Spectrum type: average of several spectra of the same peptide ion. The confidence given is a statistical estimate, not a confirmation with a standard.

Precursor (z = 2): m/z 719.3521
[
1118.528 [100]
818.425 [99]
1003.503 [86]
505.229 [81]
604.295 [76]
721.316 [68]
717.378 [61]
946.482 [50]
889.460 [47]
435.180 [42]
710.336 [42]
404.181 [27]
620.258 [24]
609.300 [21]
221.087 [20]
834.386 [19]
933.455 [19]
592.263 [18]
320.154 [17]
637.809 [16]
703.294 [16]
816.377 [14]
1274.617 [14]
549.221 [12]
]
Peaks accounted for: {"221.087": "b2", "320.154": "b3", "404.181": "y4", "435.180": "b4", "505.229": "y5", "549.221": "b6", "592.263": "a7", "604.295": "y6", "609.300": "y13^2", "620.258": "b7", "637.809": "y14^2", "703.294": "b8-18", "710.336": "parent-18^2", "717.378": "y7", "816.377": "b9-18", "818.425": "y8", "834.386": "b9", "889.460": "y9", "933.455": "b10", "946.482": "y10", "1003.503": "y11", "1118.528": "y12", "1274.617": "y14"}
Leading candidate: YGVDGGATLVTGGDR, 99%
Molecular formula: C60H96N18O23; Share of listed intensity explained: 93%

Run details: Sample origin: Zea mays. The method of fragmentation was CID.